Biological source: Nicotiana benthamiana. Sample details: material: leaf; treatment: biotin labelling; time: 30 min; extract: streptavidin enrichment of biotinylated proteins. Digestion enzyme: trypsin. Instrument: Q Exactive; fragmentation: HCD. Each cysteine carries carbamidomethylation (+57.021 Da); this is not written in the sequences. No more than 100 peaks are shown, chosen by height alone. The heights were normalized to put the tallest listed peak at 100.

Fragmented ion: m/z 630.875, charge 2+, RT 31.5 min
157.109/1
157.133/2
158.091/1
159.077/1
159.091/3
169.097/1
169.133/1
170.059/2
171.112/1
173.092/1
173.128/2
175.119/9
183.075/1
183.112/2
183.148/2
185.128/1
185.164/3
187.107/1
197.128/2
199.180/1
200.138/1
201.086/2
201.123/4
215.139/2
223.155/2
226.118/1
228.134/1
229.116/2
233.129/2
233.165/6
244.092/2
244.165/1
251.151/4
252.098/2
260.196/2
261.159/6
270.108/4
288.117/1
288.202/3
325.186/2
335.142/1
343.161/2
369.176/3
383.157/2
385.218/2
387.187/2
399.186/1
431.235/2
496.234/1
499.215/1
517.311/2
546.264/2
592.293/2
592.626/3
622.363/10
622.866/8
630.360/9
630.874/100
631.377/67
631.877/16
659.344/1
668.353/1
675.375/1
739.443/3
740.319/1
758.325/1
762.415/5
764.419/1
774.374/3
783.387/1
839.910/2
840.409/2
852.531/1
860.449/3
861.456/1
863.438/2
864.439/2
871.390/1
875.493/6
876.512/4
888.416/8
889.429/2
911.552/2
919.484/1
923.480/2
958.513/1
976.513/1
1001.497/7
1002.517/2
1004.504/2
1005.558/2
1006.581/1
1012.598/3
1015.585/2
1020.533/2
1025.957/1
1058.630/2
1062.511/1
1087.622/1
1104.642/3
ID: RVELLQLYAR
Estimated confidence: almost certain
PTMs: none
Formula: C57H97N17O15
Calculated mass: 1259.7350 Da
Explained intensity: 54%
Bond coverage: 7 of 9
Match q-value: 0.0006
Order taken from the database: L4-Q6
Ions assigned:
ion	m/z
y1-H2O	157.109
y1-NH3	158.091
y1	175.119
b3	385.218
precursor-NH3++	622.363
precursor-NH3++ isotope	622.866
precursor++	630.874
precursor++ isotope	631.377
precursor++ 2nd isotope	631.877
b6	739.443
b7	852.531
y8	1005.558
b8	1015.585
y9-NH3	1087.622
y9	1104.642